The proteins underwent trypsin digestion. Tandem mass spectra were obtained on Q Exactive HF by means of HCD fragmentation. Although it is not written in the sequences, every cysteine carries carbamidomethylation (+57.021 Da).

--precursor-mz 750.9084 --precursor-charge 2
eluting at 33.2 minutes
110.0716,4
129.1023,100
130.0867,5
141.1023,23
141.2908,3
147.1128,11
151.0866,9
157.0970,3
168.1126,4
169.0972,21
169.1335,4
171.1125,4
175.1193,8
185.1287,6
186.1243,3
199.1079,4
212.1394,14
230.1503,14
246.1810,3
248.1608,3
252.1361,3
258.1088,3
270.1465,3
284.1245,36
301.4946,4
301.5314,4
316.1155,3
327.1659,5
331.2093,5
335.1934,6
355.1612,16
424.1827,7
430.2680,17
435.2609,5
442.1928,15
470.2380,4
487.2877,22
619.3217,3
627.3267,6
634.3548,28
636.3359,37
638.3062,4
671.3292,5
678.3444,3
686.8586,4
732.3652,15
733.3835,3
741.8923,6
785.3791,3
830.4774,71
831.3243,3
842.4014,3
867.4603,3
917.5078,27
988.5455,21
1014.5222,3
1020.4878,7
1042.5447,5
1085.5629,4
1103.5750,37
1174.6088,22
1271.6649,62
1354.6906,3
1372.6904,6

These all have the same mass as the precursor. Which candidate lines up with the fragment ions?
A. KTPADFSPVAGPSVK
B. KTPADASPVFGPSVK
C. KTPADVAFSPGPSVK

Candidate B. Series b and y, matched ions: 14 for A, 18 for B and 14 for C.

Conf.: confident, 99%
Fragment matches:
y(1)-H2O: 129.10
y(1)-NH3: 130.09
int. PA-CO: 141.10
y(1): 147.11
int. PA: 169.10
int. TP-CO: 171.11
int. TP: 199.11
b(2)-H2O: 212.14
b(2): 230.15
y(2): 246.18
int. TPA-H2O: 252.14
int. ADA: 258.11
int. TPA: 270.15
int. PAD: 284.12
b(7)-H2O++: 327.17
int. PADA: 355.16
y(4): 430.27
int. PADAS: 442.19
y(5): 487.29
b(13)-H2O++: 619.32
y(13)-H2O++: 627.33
y(6): 634.35
y(13)++: 636.34
b(7): 671.33
y(14)-NH3++: 678.34
y(14)++: 686.86
precursor-H2O++: 741.89
y(8): 830.48
b(9): 867.46
y(9): 917.51
y(10): 988.55
b(10): 1014.52
y(11)-H2O: 1085.56
y(11): 1103.58
y(12): 1174.61
y(13): 1271.66
b(14): 1354.69